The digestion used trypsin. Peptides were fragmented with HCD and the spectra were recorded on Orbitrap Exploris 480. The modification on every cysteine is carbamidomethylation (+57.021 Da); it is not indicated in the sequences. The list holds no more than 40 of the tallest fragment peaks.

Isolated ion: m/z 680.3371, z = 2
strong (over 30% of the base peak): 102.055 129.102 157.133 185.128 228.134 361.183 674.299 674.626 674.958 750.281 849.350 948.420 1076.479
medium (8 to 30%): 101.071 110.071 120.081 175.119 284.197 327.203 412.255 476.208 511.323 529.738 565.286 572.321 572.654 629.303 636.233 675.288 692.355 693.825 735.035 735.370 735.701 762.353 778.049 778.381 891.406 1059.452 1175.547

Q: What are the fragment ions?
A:
| m/z | ion |
|---|---|
| 175.119 | y1 +R |
| 361.183 | y3 +GE |
| 476.208 | y4 +N[+0.9840] |
| 750.281 | y6 +NC |
| 849.350 | y7 +V |
| 948.420 | y8 +V |
| 1076.479 | y9 +Q |
| 1175.547 | y10 +V |
| 185.128 | b2 +AL |
| 284.197 | b3 +V |
| 412.255 | b4 +Q |
| 511.323 | b5 +V |
| 1059.452 | y9-17 |
| 529.738 | y9-18(2+) |
| 157.133 | a2 |
| 228.134 | internal VQ |
| 327.203 | internal VQV |
| 101.071 | Q immonium |
| 102.055 | E immonium |

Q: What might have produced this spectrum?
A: ALVQVVNCN[+0.9840]GER (0.99)

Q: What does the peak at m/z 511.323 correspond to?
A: That peak, m/z 511.323, is b5: the first 5 residues (ALVQV), charge 1+.

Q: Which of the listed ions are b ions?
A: b2, b3, b4 and b5.